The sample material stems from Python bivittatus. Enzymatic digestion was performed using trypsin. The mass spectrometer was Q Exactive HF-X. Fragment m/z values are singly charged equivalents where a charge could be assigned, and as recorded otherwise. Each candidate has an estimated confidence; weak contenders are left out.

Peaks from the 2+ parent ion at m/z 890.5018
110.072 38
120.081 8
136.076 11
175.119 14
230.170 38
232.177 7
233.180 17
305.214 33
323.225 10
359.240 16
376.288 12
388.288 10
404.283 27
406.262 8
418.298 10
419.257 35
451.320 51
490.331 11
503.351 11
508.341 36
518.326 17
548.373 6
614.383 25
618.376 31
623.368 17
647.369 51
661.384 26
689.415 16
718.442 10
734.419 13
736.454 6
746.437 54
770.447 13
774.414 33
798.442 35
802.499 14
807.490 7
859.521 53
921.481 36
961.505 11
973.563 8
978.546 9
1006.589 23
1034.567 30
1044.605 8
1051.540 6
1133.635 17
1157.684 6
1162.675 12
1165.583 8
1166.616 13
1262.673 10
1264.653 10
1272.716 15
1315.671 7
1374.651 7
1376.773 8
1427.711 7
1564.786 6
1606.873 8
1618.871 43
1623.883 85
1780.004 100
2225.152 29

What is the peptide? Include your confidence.
[TMTpro]-NVEVLFC[Carbamidomethyl]YK[TMTpro] - very strong, 99%

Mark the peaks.
451.320 = y(1), 614.383 = y(2), 774.414 = y(3), 921.481 = y(4), 1034.567 = y(5), 1133.635 = y(6), 1262.673 = y(7), 419.257 = b(1), 518.326 = b(2), 647.369 = b(3), 746.437 = b(4), 859.521 = b(5), 1006.589 = b(6), 1166.616 = b(7), 490.331 = a(2), 718.442 = a(4), 1780.004 = precursor, 120.081 = imm F, 136.076 = imm Y, 305.214 = tag ion

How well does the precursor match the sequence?
Compared with the calculated m/z (890.5016), the error amounts to +0.2 ppm.